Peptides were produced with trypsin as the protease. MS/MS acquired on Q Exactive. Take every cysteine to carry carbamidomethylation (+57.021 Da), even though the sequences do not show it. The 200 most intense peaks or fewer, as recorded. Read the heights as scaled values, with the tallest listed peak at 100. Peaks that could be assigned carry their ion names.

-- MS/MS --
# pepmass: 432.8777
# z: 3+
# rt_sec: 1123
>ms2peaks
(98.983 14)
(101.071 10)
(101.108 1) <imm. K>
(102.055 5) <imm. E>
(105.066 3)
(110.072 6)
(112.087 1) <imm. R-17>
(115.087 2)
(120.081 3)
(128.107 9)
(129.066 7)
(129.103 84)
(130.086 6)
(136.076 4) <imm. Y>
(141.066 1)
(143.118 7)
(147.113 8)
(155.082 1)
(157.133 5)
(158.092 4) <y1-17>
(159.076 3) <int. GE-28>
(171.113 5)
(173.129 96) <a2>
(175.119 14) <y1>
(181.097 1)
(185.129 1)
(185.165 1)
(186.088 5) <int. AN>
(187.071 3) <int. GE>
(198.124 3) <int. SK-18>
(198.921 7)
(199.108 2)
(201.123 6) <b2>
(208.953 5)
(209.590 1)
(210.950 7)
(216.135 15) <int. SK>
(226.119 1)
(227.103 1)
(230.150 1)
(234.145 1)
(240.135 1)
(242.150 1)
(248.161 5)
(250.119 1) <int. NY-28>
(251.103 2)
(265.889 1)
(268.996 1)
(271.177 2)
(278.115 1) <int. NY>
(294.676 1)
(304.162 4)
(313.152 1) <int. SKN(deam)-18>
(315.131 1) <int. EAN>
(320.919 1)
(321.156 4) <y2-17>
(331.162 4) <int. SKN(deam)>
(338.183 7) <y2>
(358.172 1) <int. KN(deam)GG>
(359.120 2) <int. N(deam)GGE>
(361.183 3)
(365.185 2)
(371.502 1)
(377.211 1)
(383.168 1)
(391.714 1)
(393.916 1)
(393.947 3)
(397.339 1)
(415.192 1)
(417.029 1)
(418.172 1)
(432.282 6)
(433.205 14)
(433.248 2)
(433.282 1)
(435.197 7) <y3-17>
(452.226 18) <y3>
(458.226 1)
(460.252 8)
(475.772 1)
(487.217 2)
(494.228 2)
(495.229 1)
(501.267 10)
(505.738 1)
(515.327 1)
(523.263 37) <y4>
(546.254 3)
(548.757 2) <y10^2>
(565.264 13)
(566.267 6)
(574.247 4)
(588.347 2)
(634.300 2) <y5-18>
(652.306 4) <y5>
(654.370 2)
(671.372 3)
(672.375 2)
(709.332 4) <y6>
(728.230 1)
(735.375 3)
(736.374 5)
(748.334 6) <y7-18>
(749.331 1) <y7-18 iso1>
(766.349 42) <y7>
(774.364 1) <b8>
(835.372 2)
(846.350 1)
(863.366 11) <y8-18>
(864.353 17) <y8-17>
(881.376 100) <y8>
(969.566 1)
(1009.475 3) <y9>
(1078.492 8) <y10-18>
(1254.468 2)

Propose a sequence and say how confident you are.
SISKN(deam)GGEANYR
Match confidence: very high, 99%

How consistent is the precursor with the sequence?
The expected m/z is 432.8775, making the error +0.5 ppm.

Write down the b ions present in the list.
b2 and b8.

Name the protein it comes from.
Fe-S cluster assembly protein SufB (sufB, A0A0B7GT40, Treponema phagedenis), residues 374 to 385.

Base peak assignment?
What appears at m/z 881.376 is y8, namely the last 8 residues (NGGEANYR), charge 1+.